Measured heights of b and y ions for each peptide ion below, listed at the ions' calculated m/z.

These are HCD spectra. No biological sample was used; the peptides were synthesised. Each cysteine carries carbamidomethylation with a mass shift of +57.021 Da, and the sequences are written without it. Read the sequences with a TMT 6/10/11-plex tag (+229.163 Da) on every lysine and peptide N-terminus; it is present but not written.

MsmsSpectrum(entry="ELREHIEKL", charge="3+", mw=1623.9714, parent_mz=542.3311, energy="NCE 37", mz=[314.703, 359.213, 379.224, 434.776, 447.753, 472.297, 489.360, 499.298, 504.295, 568.817, 577.348, 618.402, 628.398, 633.890, 731.486, 757.441, 868.545, 997.588, 1136.626], abundance=[35, 31, 22, 11, 26, 10, 47, 23, 23, 39, 12, 100, 7, 69, 50, 4, 20, 9, 6], ion=["b3^2+", "b1", "b4^2+", "y5^2+", "b5^2+", "b2", "y2", "y6^2+", "b6^2+", "b7^2+", "y7^2+", "y3", "b3", "y8^2+", "y4", "b4", "y5", "y6", "b7"])